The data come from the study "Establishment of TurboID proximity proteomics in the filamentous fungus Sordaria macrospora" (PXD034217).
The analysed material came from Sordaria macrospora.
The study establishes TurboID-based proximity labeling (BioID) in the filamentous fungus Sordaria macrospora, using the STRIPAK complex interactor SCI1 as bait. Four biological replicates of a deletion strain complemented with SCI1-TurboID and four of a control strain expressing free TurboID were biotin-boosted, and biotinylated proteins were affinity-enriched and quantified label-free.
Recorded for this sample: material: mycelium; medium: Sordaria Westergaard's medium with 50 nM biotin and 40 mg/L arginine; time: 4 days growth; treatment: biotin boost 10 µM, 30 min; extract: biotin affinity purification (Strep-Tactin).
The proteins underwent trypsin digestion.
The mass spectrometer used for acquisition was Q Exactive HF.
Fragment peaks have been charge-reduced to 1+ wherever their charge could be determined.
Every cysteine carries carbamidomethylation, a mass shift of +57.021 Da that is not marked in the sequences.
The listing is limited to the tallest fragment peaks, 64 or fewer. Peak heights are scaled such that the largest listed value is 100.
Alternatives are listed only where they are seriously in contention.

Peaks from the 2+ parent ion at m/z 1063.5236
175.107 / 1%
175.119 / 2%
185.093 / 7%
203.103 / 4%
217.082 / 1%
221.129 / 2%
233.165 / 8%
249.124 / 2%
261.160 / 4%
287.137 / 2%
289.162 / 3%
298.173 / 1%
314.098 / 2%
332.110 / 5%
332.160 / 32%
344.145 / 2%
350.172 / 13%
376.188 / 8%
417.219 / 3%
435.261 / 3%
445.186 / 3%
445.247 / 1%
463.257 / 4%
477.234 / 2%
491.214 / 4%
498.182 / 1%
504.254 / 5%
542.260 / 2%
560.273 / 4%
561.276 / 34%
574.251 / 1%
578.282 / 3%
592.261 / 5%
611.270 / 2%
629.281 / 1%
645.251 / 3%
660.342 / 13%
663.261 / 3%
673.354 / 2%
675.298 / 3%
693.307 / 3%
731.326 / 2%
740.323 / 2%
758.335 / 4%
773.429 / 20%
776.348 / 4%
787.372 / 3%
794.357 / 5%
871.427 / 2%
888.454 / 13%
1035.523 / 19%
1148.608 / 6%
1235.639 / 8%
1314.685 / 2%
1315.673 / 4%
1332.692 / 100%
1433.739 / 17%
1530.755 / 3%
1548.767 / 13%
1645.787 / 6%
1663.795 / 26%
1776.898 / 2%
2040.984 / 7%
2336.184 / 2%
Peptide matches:
* TTFIDDTPSLFDLVGSQNR (confidence 99%)
Modifications: none
Monoisotopic mass: 2125.0328 Da
Precursor error: -0.1 ppm
Share of listed intensity explained: 90%
Protein's organism: Sordaria macrospora
Observed mass: 2125.033 Da
Peptide ends: one end was not made by the enzyme
Stretches of unproven order: none
Peak identities:
| m/z | ion |
|---|---|
| 175.107 | a2 |
| 175.119 | y1 |
| 185.093 | b2-H2O |
| 203.103 | b2 |
| 217.082 | int. DT |
| 221.129 | int. TF-CO |
| 233.165 | int. FI-CO |
| 249.124 | int. TF |
| 261.160 | int. FI |
| 289.162 | y2 |
| 314.098 | int. DDT-H2O |
| 332.110 | int. DDT |
| 332.160 | b3-H2O |
| 344.145 | int. IDD |
| 350.172 | b3 |
| 376.188 | int. FID |
| 417.219 | y3 |
| 435.261 | a4 |
| 445.247 | b4-H2O |
| 463.257 | b4 |
| 477.234 | int. TFID |
| 491.214 | int. FIDD |
| 504.254 | y4 |
| 560.273 | b5-H2O |
| 561.276 | y5 |
| 578.282 | b5 |
| 660.342 | y6 |
| 673.354 | int. PSLFDL |
| 675.298 | b6-H2O |
| 693.307 | b6 |
| 773.429 | y7 |
| 776.348 | b7-H2O |
| 794.357 | b7 |
| 871.427 | y8-NH3 |
| 888.454 | y8 |
| 1035.523 | y9 |
| 1148.608 | y10 |
| 1235.639 | y11 |
| 1314.685 | y12-H2O |
| 1315.673 | y12-NH3 |
| 1332.692 | y12 |
| 1433.739 | y13 |
| 1530.755 | y14-H2O |
| 1548.767 | y14 |
| 1645.787 | y15-H2O |
| 1663.795 | y15 |